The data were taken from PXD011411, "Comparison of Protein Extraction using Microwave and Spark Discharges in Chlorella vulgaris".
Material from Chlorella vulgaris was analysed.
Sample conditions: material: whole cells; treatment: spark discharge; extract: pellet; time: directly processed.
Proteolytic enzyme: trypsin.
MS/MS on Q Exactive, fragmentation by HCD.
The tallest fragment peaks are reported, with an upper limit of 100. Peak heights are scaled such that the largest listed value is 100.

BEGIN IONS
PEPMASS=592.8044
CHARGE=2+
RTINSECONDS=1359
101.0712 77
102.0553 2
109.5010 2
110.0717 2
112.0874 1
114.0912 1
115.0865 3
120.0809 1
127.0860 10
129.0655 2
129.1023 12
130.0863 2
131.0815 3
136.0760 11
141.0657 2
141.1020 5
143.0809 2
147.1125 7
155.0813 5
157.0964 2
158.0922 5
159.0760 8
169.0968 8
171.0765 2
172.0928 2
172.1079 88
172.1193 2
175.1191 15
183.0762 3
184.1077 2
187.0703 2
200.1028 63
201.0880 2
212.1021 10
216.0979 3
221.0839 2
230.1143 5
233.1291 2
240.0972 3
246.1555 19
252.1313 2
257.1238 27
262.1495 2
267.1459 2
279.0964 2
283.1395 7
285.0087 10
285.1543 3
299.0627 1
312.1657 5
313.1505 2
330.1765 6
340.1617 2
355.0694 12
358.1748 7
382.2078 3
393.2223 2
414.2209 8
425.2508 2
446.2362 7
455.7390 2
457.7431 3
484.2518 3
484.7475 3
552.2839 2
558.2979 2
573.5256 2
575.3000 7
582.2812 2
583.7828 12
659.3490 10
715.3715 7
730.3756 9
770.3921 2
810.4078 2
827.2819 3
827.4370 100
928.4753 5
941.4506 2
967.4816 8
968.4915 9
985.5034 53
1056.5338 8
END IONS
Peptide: [+57.0215]-AAGTPANVAEAR
Estimated probability: 0.70
Also possible: other [0.30]
Fragment ions:
mz,ion
101.0712,a1
102.0553,imm E
112.0874,imm R-NH3
129.0655,b1
131.0815,internal GT-CO
141.0657,internal GT-H2O
141.1020,internal PA-CO
158.0922,y1-NH3
159.0760,internal GT
169.0968,internal PA
172.1079,a2
175.1191,y1
183.0762,internal AE-H2O
200.1028,b2
201.0880,internal AE
212.1021,internal AGT-H2O
230.1143,internal AGT
246.1555,y2
257.1238,b3
283.1395,internal PAN
285.1543,internal ANV
330.1765,y6²⁺
340.1617,b4-H2O
358.1748,b4
382.2078,internal PANV
414.2209,y8²⁺
446.2362,y4
455.7390,y9-H2O²⁺
484.2518,y10-H2O²⁺
484.7475,y10-NH3²⁺
659.3490,y6
730.3756,y7
810.4078,b9
827.4370,y8
928.4753,y9
967.4816,y10-H2O
968.4915,y10-H2O+i
985.5034,y10
1056.5338,y11